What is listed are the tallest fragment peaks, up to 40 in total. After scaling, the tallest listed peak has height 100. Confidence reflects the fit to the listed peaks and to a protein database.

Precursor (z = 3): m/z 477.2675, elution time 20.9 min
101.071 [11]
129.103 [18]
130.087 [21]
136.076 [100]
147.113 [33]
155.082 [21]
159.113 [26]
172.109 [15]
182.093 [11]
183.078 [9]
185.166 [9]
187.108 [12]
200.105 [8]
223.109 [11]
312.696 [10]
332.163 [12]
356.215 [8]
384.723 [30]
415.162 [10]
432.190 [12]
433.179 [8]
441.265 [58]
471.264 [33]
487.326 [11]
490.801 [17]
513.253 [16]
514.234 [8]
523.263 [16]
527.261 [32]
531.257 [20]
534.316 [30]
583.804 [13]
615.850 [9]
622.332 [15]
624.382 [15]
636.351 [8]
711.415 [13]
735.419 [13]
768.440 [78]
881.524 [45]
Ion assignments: y1 +K (147.113) | y4 +QLV (487.326) | y5 +H (624.382) | y5++ (312.696) | y6 +S (711.415) | y6++ (356.215) | y7 +G (768.440) | y7++ (384.723) | y8 +L (881.524) | y8++ (441.265) | y9++ +V (490.801) | y10++ +S (534.316) | y11++ +Y (615.850) | b2 +QA (200.105) | y1-H2O (129.103) | y1-NH3 (130.087) | b2-H2O (182.093) | b2-NH3 (183.078) | b4-H2O (432.190) | b5-H2O (531.257) | b10-H2O++ (527.261) | b11-H2O++ (583.804) | a1 (101.071) | a2 (172.109) | precursor-H2O+++ (471.264) | internal-SV-CO (159.113) | internal-SV (187.108) | imm(Y) (136.076)
Suggested sequence: QAYSVLGSHQLVK [high]
Formula: C64H104N18O19
Calculated mass: 1428.7725 Da
Precursor mass error: +5.7 ppm
Bonds covered: 9 of 12
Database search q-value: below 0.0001
Protein: Large ribosomal subunit protein bL17 (rplQ, Q72CF3)
Location: 65-77
Protein's organism: Nitratidesulfovibrio vulgaris
Measured neutral mass: 1428.781 Da
Residues whose order the peaks leave open: Q1-A2, Q10-V12

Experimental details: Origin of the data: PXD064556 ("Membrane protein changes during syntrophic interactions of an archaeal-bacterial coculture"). The study covers Nitratidesulfovibrio vulgaris str. Hildenborough and Methanococcus maripaludis S2. Experimental condition: material: whole cells; medium: CCMA medium, anaerobic, 37 °C; time: stationary phase. Proteolytic enzyme: trypsin. Fragmentation was carried out by HCD, with Orbitrap Exploris 480 as the instrument.